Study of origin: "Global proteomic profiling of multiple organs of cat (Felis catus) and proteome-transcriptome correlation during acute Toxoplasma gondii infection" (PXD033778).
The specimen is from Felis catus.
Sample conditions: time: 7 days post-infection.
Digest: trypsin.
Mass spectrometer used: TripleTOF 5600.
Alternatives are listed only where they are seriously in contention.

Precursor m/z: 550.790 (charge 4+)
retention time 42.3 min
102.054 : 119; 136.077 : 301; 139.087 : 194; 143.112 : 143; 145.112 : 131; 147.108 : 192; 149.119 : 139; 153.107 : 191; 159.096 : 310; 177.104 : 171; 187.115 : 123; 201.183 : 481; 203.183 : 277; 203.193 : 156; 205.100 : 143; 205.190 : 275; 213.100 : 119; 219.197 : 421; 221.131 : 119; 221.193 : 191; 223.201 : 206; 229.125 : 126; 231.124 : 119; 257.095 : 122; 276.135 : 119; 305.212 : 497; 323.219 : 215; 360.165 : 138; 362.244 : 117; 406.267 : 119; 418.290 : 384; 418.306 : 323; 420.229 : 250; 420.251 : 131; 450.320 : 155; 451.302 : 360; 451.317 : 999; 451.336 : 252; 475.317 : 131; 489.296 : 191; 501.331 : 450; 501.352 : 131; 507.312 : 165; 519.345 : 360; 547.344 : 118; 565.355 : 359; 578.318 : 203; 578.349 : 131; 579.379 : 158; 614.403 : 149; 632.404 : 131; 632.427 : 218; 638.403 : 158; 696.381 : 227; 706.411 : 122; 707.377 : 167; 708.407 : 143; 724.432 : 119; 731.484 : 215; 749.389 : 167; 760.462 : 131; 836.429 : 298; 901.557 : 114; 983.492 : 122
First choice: [iTRAQ8plex]-TTAEEFQTFFNEK[iTRAQ8plex] (highly likely, 95%)
PTMs: an iTRAQ 8-plex tag on the N-terminus and an iTRAQ 8-plex tag on K13
Share of listed intensity explained: 20%
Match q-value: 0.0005
Protein: Prothrombin (F2, A0ABI7XSQ2)
Position in protein: 315-327
Organism: Felis catus
Residues the ladder does not order: Q7-E12
Peak assignments:
451.317: y1
406.267: b1
507.312: b2
578.349: b3
707.377: b4
836.429: b5
983.492: b6
489.296: b2-H2O
102.054: Imm-E
305.212: intact tag